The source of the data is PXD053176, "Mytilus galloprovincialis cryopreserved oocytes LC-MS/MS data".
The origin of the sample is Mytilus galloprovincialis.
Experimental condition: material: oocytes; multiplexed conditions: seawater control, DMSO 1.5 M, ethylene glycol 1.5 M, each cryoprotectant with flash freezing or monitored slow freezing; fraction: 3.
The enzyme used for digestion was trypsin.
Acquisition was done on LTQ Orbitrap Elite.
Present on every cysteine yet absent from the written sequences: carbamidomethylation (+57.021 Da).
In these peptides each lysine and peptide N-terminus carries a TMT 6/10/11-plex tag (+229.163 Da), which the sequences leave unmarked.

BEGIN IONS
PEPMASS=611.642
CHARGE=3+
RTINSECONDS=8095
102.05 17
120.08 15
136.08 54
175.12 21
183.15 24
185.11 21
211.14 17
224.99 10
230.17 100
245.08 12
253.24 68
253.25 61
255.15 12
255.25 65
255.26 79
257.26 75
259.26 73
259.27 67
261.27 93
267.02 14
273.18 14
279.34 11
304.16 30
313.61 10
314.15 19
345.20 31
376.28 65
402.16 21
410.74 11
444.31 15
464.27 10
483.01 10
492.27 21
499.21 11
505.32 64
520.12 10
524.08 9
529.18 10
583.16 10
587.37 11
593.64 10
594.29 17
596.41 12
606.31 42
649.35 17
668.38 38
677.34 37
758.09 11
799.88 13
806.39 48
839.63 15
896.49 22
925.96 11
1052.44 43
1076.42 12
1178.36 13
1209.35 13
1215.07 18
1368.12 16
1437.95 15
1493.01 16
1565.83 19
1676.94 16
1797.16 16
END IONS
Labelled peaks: 102.05 imm. E, 120.08 imm. F, 136.08 imm. Y, 230.17 intact tag, 345.20 b1, 376.28 y1, 464.27 a2, 492.27 b2, 505.32 y2, 606.31 b3, 649.35 a4, 668.38 y3, 677.34 b4, 806.39 b5, 896.49 y5, 1052.44 b7
Interpretation: DFNAEMDLYEK
Estimated confidence: 99%
Runners-up: none in contention
Monoisotopic mass: 1831.9068 Da; Observed mass: 1831.904 Da